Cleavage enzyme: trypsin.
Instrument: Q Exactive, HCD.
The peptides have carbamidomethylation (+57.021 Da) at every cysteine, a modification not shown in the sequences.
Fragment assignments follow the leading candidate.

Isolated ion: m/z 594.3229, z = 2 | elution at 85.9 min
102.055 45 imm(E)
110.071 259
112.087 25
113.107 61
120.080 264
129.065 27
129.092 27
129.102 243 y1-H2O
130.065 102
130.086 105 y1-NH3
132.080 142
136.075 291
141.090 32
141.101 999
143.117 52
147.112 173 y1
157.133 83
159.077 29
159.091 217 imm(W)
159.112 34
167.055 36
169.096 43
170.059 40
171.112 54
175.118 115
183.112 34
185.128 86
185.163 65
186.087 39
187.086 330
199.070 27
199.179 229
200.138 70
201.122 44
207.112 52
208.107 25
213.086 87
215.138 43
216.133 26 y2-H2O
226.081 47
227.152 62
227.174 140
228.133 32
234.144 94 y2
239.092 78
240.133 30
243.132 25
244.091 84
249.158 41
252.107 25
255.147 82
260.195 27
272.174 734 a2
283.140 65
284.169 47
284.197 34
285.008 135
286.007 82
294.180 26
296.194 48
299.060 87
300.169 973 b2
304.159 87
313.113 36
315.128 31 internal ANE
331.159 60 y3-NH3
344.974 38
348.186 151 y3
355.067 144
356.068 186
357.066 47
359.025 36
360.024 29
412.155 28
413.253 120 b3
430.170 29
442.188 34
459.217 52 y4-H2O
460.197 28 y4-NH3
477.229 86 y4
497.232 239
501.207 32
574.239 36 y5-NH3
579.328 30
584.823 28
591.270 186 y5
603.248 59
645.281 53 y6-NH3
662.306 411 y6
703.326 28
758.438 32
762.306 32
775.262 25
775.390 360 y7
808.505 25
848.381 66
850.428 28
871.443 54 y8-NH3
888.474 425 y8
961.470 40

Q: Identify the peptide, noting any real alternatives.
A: {"LWLIANENSK": 0.99}

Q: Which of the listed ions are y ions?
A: y1, y2, y3, y4, y5, y6, y7 and y8.